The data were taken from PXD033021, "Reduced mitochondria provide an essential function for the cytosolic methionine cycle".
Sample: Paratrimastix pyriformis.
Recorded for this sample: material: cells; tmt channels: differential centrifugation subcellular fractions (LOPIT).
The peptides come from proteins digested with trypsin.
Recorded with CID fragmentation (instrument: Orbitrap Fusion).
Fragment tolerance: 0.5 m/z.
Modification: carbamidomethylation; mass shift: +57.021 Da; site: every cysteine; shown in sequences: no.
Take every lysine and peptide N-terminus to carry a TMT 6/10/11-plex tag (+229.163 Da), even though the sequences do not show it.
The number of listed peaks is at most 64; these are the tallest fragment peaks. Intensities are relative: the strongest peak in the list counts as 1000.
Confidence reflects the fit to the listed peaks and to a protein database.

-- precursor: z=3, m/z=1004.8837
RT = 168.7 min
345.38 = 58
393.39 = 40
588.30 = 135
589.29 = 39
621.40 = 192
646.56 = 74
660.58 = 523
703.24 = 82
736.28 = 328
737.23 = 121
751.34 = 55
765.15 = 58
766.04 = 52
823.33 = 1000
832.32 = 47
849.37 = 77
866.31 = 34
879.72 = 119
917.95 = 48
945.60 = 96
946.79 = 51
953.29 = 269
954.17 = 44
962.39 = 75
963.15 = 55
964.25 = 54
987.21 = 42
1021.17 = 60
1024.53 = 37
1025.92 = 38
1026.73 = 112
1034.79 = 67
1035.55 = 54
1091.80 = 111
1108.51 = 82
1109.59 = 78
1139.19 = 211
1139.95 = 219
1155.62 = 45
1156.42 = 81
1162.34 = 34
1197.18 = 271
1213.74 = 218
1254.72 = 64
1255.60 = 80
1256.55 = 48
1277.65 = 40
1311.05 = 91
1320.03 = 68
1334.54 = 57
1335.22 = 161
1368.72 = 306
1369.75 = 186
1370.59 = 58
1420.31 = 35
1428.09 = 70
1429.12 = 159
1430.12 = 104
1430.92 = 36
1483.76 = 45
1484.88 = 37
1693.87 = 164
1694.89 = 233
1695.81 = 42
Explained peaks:
mz,ion
345.38,y3 +VAR
588.30,y5 +QD
703.24,y6 +D
832.32,y7 +E
945.60,y8 +L
1108.51,y9 +Y
1255.60,y10 +F
1368.72,y11 +L
1483.76,y12 +D
1693.87,y14 +PI
1139.19,y17++ +LIK
1311.05,y20++ +LDD
393.39,b1 +Y
621.40,b3 +LD
736.28,b4 +D
849.37,b5 +L
660.58,b7++ +IK
823.33,b10++ +PID
879.72,b11++ +L
953.29,b12++ +F
1034.79,b13++ +Y
1155.62,b15++ +LE
589.29,y5 iso1
737.23,b4 iso1
946.79,y8 iso1
1256.55,y10 iso1
1369.75,y11 iso1
1484.88,y12 iso1
Putative peptide: YLDDLIKPIDLFYLEDQDVAR (99%)
Elemental formula: C134[13C]8H220N28[15N]2O41
Monoisotopic mass: 3011.6261 Da
Share of listed intensity explained: 60%
Backbone bonds with an ion: 14 of 20
From protein: Cilia- and flagella-associated protein 299 (PAPYR_331, A0ABQ8UVF4)
Protein's organism: Paratrimastix pyriformis
Stretches of unproven order: L2-D3, I6-K7, P8-I9, Q17-D18, V19-R21